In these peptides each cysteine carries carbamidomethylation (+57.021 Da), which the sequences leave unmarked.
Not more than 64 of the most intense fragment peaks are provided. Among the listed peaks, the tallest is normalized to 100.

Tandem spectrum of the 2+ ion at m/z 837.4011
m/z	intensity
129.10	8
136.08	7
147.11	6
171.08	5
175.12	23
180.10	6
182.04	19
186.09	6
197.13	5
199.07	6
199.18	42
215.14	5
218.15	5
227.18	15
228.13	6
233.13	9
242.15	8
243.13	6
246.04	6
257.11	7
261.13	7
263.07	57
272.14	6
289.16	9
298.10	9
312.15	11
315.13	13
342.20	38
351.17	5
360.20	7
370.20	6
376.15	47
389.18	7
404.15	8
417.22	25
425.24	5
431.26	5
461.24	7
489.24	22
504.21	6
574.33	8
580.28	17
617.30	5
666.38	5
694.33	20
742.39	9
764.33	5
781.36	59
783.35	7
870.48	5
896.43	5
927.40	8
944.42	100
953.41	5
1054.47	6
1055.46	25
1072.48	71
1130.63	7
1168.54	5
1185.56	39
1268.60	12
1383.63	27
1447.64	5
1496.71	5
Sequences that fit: {"ILDM[Oxidation]LQYSNYGANR": "99%"}
Modifications: oxidation on M4
Molecular formula: C72H112N20O24S
Mass error: -0.2 ppm
Matched intensity: 79%
Cleavages seen: 12 of 13
Stretches of unproven order: none
Ions assigned: 136.08 = immonium Y; 175.12 = y1; 186.09 = int. AN; 199.18 = a2; 227.18 = b2; 233.13 = int. M[Oxidation]L-CO; 242.15 = int. LQ; 261.13 = int. M[Oxidation]L; 263.07 = int. DM[Oxidation]; 272.14 = y2-NH3; 289.16 = y2; 342.20 = b3; 360.20 = y3; 376.15 = int. LDM[Oxidation]; 389.18 = int. M[Oxidation]LQ; 417.22 = y4; 425.24 = b4-CH4SO; 461.24 = a4; 489.24 = b4; 504.21 = int. DM[Oxidation]LQ; 580.28 = y5; 666.38 = b6-CH4SO; 694.33 = y6; 764.33 = y7-NH3; 781.36 = y7; 927.40 = y8-NH3; 944.42 = y8; 1054.47 = y9-H2O; 1055.46 = y9-NH3; 1072.48 = y9; 1168.54 = y10-NH3; 1185.56 = y10; 1268.60 = y11-CH4SO; 1383.63 = y12-CH4SO; 1447.64 = y12; 1496.71 = y13-CH4SO

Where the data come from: The study's record names Spodoptera frugiperda and Trichoplusia ni. Recorded for this sample: strain: Sf21; material: cells; extract: tryptic peptides, high pH reversed-phase prefractionated; method: MaxQuant Andromeda peak list, HCD FTMS. Enzyme used for proteolysis: trypsin. Multiply charged fragments may be listed at their singly charged m/z, since the data were charge-deconvoluted.